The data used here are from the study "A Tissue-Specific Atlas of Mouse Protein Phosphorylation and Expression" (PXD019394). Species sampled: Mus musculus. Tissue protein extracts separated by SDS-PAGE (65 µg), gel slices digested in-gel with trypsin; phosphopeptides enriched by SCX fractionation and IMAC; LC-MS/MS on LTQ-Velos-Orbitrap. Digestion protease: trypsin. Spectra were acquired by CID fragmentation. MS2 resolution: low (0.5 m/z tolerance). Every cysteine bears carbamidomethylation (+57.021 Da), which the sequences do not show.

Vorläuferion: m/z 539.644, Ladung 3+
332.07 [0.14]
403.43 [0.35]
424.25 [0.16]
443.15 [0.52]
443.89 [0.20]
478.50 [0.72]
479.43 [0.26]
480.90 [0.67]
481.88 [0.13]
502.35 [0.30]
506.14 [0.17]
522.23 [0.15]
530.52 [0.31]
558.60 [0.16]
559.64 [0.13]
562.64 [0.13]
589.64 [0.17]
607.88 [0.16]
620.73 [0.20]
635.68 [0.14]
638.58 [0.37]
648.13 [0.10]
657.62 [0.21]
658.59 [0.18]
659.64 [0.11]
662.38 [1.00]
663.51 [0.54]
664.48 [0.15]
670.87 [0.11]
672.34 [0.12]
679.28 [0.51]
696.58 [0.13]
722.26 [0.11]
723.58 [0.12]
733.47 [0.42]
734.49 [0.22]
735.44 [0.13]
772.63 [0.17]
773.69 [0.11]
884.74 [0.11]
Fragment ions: 403.43 [y(3)] | 443.15 [b(8)++] | 478.50 [b(9)++] | 480.90 [y(8)++] | 502.35 [y(4)] | 530.52 [y(9)++] | 558.60 [b(10)++ or b(5)] | 607.88 [b(11)++] | 657.62 [b(6)] | 662.38 [y(5)] | 663.51 [y(5) 13C] | 679.28 [y(12)++] | 722.26 [b(13)++] | 733.47 [y(6)] | 734.49 [y(6) 13C] | 884.74 [b(8)]
Best match: FLALLVNLACVEVR (99%)
Chemical formula: C74H125N19O19S | Calculated mass: 1615.9120 Da | Share of listed intensity explained: 62% | Bonds covered: 8 of 13 | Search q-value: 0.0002 | From protein: Neurochondrin (Ncdn, Q9Z0E0) | Residues: 306-319 | Neutral mass: 1615.910 Da | Order not fixed by the main ion series: F1-L2, A3-L5, N7-L8, E12-V13